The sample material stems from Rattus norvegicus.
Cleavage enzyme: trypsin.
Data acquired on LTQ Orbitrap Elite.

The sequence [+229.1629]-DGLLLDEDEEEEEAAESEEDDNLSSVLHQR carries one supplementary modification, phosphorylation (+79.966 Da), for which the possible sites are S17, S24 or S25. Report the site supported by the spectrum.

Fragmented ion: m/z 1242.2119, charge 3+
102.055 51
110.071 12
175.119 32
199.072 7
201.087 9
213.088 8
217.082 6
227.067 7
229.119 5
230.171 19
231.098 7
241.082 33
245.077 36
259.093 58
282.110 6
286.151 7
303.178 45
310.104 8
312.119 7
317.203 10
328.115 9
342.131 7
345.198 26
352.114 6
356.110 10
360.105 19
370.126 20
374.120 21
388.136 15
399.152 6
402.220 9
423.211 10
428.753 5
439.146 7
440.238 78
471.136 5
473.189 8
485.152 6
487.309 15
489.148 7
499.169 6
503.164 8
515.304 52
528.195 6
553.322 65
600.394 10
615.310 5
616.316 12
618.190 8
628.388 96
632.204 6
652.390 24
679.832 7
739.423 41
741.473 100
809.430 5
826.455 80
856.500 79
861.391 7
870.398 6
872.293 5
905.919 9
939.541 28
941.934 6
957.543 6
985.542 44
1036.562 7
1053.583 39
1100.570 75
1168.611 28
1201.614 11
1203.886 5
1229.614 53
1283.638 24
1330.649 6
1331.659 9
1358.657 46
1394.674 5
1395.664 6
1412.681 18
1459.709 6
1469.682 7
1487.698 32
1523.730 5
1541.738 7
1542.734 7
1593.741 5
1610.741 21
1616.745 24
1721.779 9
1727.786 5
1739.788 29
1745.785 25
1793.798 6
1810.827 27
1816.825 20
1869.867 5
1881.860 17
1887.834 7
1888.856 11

The modified site is S17, giving [+229.1629]-DGLLLDEDEEEEEAAES[+79.9663]EEDDNLSSVLHQR. Ion evidence (y7 at 826.455, y8 at 939.541 and y9 at 1053.583) fits S17, not S24. Looking at y6 at 739.423, y7 at 826.455 and y9 at 1053.583, the match is with S17, not with S25.

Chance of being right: 99%
Peak annotations: 175.119 -> y1 | 303.178 -> y2 | 440.238 -> y3 | 553.322 -> y4 | 652.390 -> y5 | 739.423 -> y6 | 826.455 -> y7 | 939.541 -> y8 | 1053.583 -> y9 | 1168.611 -> y10 | 1283.638 -> y11 | 1412.681 -> y12 | 345.198 -> b1 | 402.220 -> b2 | 515.304 -> b3 | 628.388 -> b4 | 741.473 -> b5 | 856.500 -> b6 | 985.542 -> b7 | 1100.570 -> b8 | 1229.614 -> b9 | 1358.657 -> b10 | 1487.698 -> b11 | 1616.745 -> b12 | 1745.785 -> b13 | 1816.825 -> b14 | 286.151 -> y2-17 | 423.211 -> y3-17 | 809.430 -> y7-17 | 1036.562 -> y9-17 | 1394.674 -> y12-18 | 1395.664 -> y12-17 | 1610.741 -> y14-98 | 1739.788 -> y15-98 | 870.398 -> y15-98^2 | 1810.827 -> y16-98 | 905.919 -> y16-98^2 | 1881.860 -> y17-98 | 1469.682 -> b11-18 | 1727.786 -> b13-18 | 317.203 -> a1 | 487.309 -> a3 | 600.394 -> a4 | 957.543 -> a7 | 1201.614 -> a9 | 1459.709 -> a11 | 201.087 -> internal EA | 217.082 -> internal DE-28 | 227.067 -> internal DE-18 | 229.119 -> internal LD | 231.098 -> internal EE-28 | 241.082 -> internal EE-18 | 245.077 -> internal DE | 259.093 -> internal EE | 356.110 -> internal EDE-18 | 360.105 -> internal DED | 370.126 -> internal EEE-18 | 374.120 -> internal EDE | 388.136 -> internal EEE | 473.189 -> internal LDED | 489.148 -> internal DEDE | 503.164 -> internal EDEE | 102.055 -> imm E | 110.071 -> imm H | 230.171 -> whole tag